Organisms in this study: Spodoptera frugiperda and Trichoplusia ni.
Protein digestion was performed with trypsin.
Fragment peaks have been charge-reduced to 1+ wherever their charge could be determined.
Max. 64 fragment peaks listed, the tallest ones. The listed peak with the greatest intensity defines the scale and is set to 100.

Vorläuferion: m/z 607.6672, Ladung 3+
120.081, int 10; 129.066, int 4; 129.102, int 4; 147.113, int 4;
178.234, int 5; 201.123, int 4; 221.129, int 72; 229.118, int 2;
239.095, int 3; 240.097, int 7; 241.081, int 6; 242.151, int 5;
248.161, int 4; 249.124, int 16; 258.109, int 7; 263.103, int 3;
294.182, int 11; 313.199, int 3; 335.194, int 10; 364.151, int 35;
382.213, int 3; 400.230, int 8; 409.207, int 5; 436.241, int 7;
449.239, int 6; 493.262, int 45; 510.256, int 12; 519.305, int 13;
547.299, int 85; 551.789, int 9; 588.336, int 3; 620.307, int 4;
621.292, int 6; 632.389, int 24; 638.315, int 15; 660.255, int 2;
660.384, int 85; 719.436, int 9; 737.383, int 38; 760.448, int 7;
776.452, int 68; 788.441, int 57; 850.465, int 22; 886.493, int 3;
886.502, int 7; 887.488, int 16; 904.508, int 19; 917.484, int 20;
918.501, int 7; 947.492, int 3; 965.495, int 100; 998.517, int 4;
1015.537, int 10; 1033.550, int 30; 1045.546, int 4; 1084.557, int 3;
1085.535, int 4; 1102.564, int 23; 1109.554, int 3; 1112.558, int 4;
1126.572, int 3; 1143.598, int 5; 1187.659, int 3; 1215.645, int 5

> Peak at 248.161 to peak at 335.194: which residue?
They sit 87.033 apart, and that matches serine (S) (residue mass 87.032).

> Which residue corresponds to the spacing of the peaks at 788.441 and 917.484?
The step is 129.043; glutamate (E) has residue mass 129.043 and matches it.

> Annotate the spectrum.
| m/z | ion |
|---|---|
| 147.113 | y1 |
| 248.161 | y2 |
| 335.194 | y3 |
| 436.241 | y4 |
| 493.262 | y5 |
| 719.436 | y7 |
| 776.452 | y8 |
| 904.508 | y9 |
| 1033.550 | y10 |
| 313.199 | b3 |
| 400.230 | b4 |
| 547.299 | b5 |
| 660.384 | b6 |
| 788.441 | b7 |
| 917.484 | b8 |
| 1045.546 | b9 |
| 1102.564 | b10 |
| 551.789 | b10^2+ |
| 1215.645 | b11 |
| 129.102 | y1-H2O |
| 588.336 | y6-H2O |
| 886.502 | y9-H2O |
| 887.488 | y9-NH3 |
| 1015.537 | y10-H2O |
| 1143.598 | y11-H2O |
| 1084.557 | b10-H2O |
| 1085.535 | b10-NH3 |
| 519.305 | a5 |
| 632.389 | a6 |
| 760.448 | a7 |
| 1187.659 | a11 |
| 240.097 | int(QE-H2O) |
| 242.151 | int(LQ) |
| 258.109 | int(QE) |
| 120.081 | imm. F |

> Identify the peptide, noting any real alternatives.
RGVSFLQEQGLLGTSTK
Probability correct: 0.99

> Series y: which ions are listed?
y1, y2, y3, y4, y5, y7, y8, y9 and y10.

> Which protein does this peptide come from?
Brefeldin A-inhibited guanine nucleotide-exchange protein 1-like isoform X1 (LOC113498012, A0A7E5VZH9, Trichoplusia ni), residues 644 to 660.

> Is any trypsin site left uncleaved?
Missed sites: 1, after R1.